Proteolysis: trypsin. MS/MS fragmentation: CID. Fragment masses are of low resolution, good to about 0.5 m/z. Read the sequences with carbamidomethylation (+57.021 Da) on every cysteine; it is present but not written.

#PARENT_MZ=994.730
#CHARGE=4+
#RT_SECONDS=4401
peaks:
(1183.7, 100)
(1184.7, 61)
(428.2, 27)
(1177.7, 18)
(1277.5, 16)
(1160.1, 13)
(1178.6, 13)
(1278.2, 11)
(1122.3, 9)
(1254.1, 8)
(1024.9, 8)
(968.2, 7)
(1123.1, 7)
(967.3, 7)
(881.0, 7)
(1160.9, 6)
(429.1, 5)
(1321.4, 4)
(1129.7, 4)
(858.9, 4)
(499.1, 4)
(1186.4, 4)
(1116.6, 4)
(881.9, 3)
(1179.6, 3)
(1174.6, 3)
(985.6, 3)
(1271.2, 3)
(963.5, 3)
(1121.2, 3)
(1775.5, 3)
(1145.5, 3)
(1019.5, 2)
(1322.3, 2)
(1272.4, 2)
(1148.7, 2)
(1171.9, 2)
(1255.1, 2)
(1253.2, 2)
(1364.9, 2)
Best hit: DAPMFVVGVNEHEYKPDLDIVSNASCTTNCLAPLAK, high, 90%
PTMs: only the fixed ones | Share of listed intensity explained: 55% | Observed mass: 3974.891 Da
Annotation: 428.2 y4 | 499.1 y5 +A | 968.2 y18^2 | 858.9 b15^2 | 1321.4 b24^2 | 1364.9 b25^2 +S | 1160.1 b31^3 | 1183.7 b32^3 +A | 1254.1 b34^3 +PL | 1277.5 b35^3 +A | 1177.7 b32-18^3 | 1122.3 b30^3 or y21-17^2 | 429.1 y4+i